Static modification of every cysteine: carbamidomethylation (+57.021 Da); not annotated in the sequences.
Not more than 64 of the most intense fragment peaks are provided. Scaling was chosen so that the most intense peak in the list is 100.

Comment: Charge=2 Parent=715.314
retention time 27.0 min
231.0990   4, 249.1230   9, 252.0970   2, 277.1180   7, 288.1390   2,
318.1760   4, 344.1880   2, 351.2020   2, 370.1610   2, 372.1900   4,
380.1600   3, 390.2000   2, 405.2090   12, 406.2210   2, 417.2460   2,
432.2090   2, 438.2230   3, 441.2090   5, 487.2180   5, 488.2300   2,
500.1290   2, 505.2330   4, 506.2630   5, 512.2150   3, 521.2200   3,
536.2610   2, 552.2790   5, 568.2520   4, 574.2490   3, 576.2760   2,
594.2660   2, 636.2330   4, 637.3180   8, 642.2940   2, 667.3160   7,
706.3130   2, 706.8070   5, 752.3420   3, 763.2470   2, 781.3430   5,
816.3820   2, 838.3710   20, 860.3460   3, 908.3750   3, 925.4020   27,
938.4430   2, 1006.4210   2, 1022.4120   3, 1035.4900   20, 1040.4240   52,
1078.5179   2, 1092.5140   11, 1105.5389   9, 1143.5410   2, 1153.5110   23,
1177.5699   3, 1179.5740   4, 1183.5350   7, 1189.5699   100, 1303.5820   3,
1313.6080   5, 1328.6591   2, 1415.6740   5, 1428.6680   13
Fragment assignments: 249.1230: a2 | 277.1180: b2 | 318.1760: y3 | 372.1900: b3-H2O | 390.2000: b3 | 405.2090: y4 | 487.2180: b4-H2O | 505.2330: b4 | 552.2790: y5 | 568.2520: y11-H2O^2 | 574.2490: b5-H2O | 667.3160: y6 | 706.3130: p-H2O^2 | 706.8070: p-NH3^2 | 781.3430: y7 | 838.3710: y8 | 860.3460: b8-H2O | 908.3750: y9-NH3 | 925.4020: y9 | 1022.4120: y10-H2O | 1040.4240: y10 | 1153.5110: y11
Best candidate: EFIDSGNDFSGNK, probability 0.99
Formula: C61H88N16O24 | Calculated monoisotopic mass: 1428.6157 Da | Intensity explained: 44% | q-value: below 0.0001 | From protein: TonB-dependent receptor (Fjoh_0423, A5FMW0) | Residues: 568-580 | Species: Flavobacterium johnsoniae | Neutral mass: 1428.613 Da

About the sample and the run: The sample is from Flavobacterium johnsoniae. Peptides were generated by digestion with trypsin. Data were collected on timsTOF Pro.